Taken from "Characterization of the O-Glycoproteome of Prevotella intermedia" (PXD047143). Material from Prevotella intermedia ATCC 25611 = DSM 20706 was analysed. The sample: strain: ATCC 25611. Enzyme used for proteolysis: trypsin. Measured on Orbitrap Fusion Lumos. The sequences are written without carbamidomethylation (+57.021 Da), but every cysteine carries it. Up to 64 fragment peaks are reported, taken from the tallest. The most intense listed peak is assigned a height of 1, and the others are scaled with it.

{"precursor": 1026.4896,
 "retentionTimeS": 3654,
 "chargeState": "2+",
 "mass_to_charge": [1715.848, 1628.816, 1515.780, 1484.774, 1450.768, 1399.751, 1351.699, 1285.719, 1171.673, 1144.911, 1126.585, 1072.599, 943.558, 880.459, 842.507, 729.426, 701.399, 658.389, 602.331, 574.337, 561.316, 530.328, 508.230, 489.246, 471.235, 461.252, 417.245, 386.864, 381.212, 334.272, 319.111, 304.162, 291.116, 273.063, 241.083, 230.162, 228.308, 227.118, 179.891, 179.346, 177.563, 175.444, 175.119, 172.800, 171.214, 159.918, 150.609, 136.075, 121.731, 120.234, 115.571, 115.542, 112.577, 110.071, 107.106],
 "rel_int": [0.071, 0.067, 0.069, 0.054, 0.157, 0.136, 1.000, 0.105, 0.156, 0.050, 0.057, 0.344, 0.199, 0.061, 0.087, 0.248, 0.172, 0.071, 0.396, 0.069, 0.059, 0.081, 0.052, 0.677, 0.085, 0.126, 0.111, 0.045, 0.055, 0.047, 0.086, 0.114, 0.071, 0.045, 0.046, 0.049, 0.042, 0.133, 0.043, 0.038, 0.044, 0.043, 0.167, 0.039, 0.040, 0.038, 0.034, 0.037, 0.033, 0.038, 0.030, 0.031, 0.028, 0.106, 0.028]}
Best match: (+42.01)-M(+15.99)FSNDNNVETLAQLIER (0.50); alternatively (+42.01)-M(+15.99)FSNDNNVETLAQIIER (0.50)
I/L variants: identical fragment masses.
Assigned peaks, assuming the first:
1072.60: y9
729.43: y6
943.56: y8
175.12: y1
1171.67: y10
1399.75: y12
304.16: y2
417.25: y3
1285.72: y11
842.51: y7
319.11: b2-H2O
530.33: y4
658.39: y5
1715.85: y15
1628.82: y14